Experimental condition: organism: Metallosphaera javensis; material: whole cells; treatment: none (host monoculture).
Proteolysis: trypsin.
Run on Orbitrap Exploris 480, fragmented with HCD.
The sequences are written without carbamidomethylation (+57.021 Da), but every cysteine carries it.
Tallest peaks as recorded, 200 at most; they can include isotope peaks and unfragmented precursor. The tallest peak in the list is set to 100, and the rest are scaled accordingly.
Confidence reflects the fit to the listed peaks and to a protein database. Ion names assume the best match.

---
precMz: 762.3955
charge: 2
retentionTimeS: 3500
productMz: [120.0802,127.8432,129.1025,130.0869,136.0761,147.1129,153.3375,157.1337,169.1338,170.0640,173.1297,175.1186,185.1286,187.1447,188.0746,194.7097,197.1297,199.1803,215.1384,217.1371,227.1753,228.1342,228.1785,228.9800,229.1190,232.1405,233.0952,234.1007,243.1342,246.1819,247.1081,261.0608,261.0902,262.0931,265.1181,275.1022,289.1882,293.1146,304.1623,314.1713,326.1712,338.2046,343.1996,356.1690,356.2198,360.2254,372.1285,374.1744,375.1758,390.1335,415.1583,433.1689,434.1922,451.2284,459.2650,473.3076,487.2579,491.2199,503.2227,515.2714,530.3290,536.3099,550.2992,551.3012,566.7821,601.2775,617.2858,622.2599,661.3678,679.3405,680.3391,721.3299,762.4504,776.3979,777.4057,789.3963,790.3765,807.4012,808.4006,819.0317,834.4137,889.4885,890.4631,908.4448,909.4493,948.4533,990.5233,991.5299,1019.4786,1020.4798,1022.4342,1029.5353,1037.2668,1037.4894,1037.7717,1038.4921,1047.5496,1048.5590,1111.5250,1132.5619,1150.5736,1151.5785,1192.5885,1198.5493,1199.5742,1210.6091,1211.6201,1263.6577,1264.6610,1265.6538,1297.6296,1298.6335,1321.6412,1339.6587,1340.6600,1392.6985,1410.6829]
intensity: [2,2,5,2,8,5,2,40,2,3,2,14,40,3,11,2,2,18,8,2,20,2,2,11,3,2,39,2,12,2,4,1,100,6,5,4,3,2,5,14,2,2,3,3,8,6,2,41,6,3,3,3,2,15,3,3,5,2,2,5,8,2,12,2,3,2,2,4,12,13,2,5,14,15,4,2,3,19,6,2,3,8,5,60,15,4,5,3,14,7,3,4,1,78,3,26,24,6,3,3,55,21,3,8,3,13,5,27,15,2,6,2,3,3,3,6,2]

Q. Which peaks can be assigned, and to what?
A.
y1 +K: 147.11
y2 +V: 246.18
y3 +N: 360.23
y4 +L: 473.31
y5 +G: 530.33
y6 +M: 661.37
y7 +D: 776.40
y8 +I: 889.49
y9 +T: 990.52
y10 +G: 1047.55
y11 +Y: 1210.61
y12 +E: 1339.66
b2 +AL: 185.13
b3 +E: 314.17
y1-H2O: 129.10
y1-NH3: 130.09
y3-NH3: 343.20
y9-NH3++: 487.26
y10-H2O: 1029.54
y10-H2O++: 515.27
y12-H2O: 1321.64
b6-H2O: 617.29
a2: 157.13
imm(Y): 136.08
y7 isotope: 777.41
y9 isotope: 991.53
y10 isotope: 1048.56
y11 isotope: 1211.62
y12 isotope: 1340.66

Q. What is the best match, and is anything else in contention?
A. ALEYGTIDMGLNVK
Probability correct: 0.99